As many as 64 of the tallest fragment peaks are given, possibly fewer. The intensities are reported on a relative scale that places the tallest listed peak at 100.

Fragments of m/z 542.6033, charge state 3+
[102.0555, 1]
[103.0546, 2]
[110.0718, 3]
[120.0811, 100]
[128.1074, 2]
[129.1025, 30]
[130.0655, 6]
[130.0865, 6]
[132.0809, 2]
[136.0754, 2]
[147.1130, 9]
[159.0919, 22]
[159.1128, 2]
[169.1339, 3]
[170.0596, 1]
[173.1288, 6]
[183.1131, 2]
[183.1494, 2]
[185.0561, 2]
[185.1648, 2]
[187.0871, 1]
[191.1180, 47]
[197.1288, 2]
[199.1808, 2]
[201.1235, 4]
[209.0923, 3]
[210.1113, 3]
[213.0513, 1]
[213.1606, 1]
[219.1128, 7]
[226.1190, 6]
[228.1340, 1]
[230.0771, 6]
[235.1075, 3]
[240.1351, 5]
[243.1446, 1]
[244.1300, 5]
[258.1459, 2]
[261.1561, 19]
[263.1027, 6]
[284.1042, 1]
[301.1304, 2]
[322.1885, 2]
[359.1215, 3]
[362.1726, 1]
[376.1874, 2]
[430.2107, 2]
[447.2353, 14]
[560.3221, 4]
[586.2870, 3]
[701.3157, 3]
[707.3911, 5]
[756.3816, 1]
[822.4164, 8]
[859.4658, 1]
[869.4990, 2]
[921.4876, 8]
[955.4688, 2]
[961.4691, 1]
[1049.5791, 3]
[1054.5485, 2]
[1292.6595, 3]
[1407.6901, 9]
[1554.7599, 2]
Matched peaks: 147.1130 is y1, 261.1561 is y2, 447.2353 is y3, 560.3221 is y4, 707.3911 is y5, 822.4164 is y6, 921.4876 is y7, 1049.5791 is y8, 1292.6595 is y10, 1407.6901 is y11, 1554.7599 is y12, 219.1128 is b2, 129.1025 is y1-H2O, 130.0865 is y1-NH3, 243.1446 is y2-H2O, 244.1300 is y2-NH3, 430.2107 is y3-NH3, 191.1180 is a2, 230.0771 is int. DN, 235.1075 is int. FD-CO, 240.1351 is int. EK-H2O, 258.1459 is int. EK, 263.1027 is int. FD, 301.1304 is int. WN, 359.1215 is int. DNE, 362.1726 is int. VDF, 376.1874 is int. DFL, 102.0555 is Imm-E, 120.0811 is Imm-F, 159.0919 is Imm-W
Plausible peptides: {"AFDNEKVDFLWNK": "confident"}
Modifications: none
Precursor mass error: -0.3 ppm
Bonds covered: 11 of 12
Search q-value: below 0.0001
Protein match: Thioredoxin reductase (trxB, P80880)
Observed mass: 1624.788 Da

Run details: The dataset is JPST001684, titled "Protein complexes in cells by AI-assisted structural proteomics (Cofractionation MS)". The sample under study is from Bacillus subtilis subsp. subtilis str. 168. The sample: strain: 168. Enzymatic digestion was performed using trypsin. What were the spectra measured on? Q Exactive.